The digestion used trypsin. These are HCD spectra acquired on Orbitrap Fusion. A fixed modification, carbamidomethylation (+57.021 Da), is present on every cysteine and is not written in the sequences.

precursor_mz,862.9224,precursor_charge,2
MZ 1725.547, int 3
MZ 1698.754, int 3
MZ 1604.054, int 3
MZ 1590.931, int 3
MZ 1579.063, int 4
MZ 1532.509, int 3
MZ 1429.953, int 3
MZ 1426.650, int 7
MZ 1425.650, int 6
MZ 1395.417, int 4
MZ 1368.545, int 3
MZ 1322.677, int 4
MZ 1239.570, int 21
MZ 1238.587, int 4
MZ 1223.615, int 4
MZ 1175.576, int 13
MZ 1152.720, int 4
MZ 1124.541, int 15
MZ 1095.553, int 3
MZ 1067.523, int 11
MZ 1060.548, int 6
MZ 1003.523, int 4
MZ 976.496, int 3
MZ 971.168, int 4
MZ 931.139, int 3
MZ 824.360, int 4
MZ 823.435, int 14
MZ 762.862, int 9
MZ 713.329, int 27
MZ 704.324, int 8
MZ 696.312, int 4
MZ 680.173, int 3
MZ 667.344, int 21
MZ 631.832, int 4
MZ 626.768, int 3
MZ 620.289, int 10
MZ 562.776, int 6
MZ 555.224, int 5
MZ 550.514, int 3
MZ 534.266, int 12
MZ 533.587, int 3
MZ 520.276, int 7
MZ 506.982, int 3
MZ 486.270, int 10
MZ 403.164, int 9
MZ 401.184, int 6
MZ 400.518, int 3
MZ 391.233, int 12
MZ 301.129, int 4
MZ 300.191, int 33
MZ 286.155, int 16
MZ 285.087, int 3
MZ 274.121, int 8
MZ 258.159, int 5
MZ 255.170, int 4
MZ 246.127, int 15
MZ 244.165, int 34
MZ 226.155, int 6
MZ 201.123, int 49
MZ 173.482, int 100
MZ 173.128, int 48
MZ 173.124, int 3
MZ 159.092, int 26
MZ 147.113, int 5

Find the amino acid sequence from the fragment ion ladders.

The precursor at m/z 862.9224 with charge 2+ has a neutral mass of 1723.830 Da.

y ions read from the C-terminal end; the starting point is water plus a proton (19.018):
y1 147.113: +128.095 = K
y2 244.165: +97.052 = P
y3 391.233: +147.068 = F
y4 520.276: +129.043 = E
y5 667.344: +147.068 = F
y(n) 823.435: +156.091 = a gap that could be R, or G + V
y(n) 1067.523: +244.088 = a gap that could be D + E, or M(+15.99) + P
y(n) 1124.541: +57.018 = G
y(n) 1239.570: +115.029 = tentatively D
y(n) 1425.650: +186.080 = W
Final y -> MH+: 299.19 = an unread stretch

Starting from a proton (1.007), the b series reads from the N-terminus:
b2 201.123: +200.116 = a gap that could be L/I + S, or T + V
b3 300.191: +99.068 = V
b4 486.270: +186.079 = W

These steps get as far as {200.116}VW{115.029}G{244.088}{156.091}FEFPK, leaving the gaps open.

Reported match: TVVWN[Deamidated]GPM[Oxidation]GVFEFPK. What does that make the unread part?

200.116 = TV (calculated 200.116)
115.029 = N[Deamidated] (calculated 115.027)
244.088 = PM[Oxidation] (calculated 244.088)
156.091 = GV (calculated 156.090)
Its calculated mass is 1723.828 Da, and the precursor gives 1723.830.

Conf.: 0.98
Explained peaks: 201.123 b(2), 173.128 a(2), 244.165 y(2), 300.191 b(3), 713.329 y(12)^2+, 159.092 imm W, 1239.570 y(11), 667.344 y(5), 286.155 internal VW, 1124.541 y(10), 823.435 y(7), 1175.576 y(11)-CH4SO, 534.266 y(9)^2+, 391.233 y(3), 1067.523 y(9), 486.270 b(4), 620.289 y(11)^2+, 762.862 y(13)^2+, 704.324 y(12)-H2O^2+, 1426.650 y(12) 13C, 520.276 y(4), 401.184 internal VWN[Deamidated], 1060.548 y(10)-CH4SO, 1425.650 y(12), 226.155 y(2)-H2O, 562.776 y(10)^2+, 147.113 y(1), 258.159 internal VW-CO, 1003.523 y(9)-CH4SO